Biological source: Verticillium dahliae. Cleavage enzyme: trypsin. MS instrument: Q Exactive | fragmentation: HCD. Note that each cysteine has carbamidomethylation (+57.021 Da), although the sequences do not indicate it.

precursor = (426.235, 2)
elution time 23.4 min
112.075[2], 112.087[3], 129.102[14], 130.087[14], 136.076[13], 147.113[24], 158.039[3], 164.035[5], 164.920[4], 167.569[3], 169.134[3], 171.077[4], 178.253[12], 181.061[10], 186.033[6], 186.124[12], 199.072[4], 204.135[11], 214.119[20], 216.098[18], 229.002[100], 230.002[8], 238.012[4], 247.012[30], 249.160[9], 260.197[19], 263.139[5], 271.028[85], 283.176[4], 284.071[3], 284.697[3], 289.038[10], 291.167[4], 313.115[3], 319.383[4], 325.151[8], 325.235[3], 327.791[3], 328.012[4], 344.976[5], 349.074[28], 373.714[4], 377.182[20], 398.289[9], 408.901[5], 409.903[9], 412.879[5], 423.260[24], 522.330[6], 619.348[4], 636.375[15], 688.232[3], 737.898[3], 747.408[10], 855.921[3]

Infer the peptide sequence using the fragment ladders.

Precursor neutral mass is 850.455 Da (m/z 426.235, charge state 2+).

y ladder from the C-terminus, baseline water + proton = 19.018:
y1 147.113: +128.095 = K
y2 260.197: +113.084 = L/I
y3 423.260: +163.063 = Y
y4 522.330: +99.070 = V
y5 636.375: +114.045 = N
Beyond the last y ion, up to the whole peptide (MH+): 215.09 = a gap that could be N + T, or Q + S

Result: (215.09 Da)NVYLK, incomplete where a mass is shown. L stands for leucine or isoleucine, which have the same mass.

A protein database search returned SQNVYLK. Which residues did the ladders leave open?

SQ accounts for the 215.09 gap (calc. 215.091).
The whole peptide comes to 850.455 Da, against 850.455 measured.

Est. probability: 0.98
Marked peaks: y1-18 = 129.102 | y1-17 = 130.087 | Y immonium = 136.076 | y1 = 147.113 | b2-17 = 199.072 | b2 = 216.098 | y2 = 260.197 | b3-17 = 313.115 | internal NVY = 377.182 | y3 = 423.260 | y4 = 522.330 | y5-17 = 619.348 | y5 = 636.375 | y6-17 = 747.408